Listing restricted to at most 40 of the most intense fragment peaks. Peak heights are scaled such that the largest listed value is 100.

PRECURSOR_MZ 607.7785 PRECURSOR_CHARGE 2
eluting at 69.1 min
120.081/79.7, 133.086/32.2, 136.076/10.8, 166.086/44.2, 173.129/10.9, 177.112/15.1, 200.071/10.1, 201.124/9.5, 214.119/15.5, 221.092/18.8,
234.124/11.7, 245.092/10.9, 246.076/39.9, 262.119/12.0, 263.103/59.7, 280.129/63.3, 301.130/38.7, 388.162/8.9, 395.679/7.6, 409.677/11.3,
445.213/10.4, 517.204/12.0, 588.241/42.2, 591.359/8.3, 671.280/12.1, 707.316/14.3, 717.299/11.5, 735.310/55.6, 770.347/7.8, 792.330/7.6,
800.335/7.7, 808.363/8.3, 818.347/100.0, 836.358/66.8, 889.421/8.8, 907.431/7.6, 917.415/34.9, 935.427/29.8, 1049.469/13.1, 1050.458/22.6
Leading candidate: YHSEAFTVNF
Conf.: confident
Modifications: none
Elemental formula: C57H75N13O17
Calculated mass: 1213.5404 Da
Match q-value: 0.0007
Order taken from the database: Y1-H2
Annotation:
120.081/79.7 [immonium F], 133.086/32.2 [?], 136.076/10.8 [immonium Y], 166.086/44.2 [y1], 173.129/10.9 [internal TV-CO], 177.112/15.1 [?], 200.071/10.1 [?], 201.124/9.5 [internal TV], 214.119/15.5 [internal VN], 221.092/18.8 [?],
234.124/11.7 [?], 245.092/10.9 [?], 246.076/39.9 [?], 262.119/12.0 [y2-H2O], 263.103/59.7 [y2-NH3], 280.129/63.3 [y2], 301.130/38.7 [b2], 388.162/8.9 [b3], 395.679/7.6 [?], 409.677/11.3 [b7-H2O^2],
445.213/10.4 [?], 517.204/12.0 [b4], 588.241/42.2 [b5], 591.359/8.3 [?], 671.280/12.1 [?], 707.316/14.3 [a6], 717.299/11.5 [b6-H2O], 735.310/55.6 [b6], 770.347/7.8 [?], 792.330/7.6 [?],
800.335/7.7 [?], 808.363/8.3 [a7], 818.347/100.0 [b7-H2O], 836.358/66.8 [b7], 889.421/8.8 [?], 907.431/7.6 [a8], 917.415/34.9 [b8-H2O], 935.427/29.8 [b8], 1049.469/13.1 [b9], 1050.458/22.6 [?]

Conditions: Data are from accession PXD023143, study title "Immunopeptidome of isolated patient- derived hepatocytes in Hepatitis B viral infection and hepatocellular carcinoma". Source species: Homo sapiens. Sample conditions: extract: HLA-I bound peptides (immunoprecipitation). The peptides were measured without protease digestion. Tandem mass spectra were obtained on Orbitrap Fusion Lumos by means of HCD fragmentation.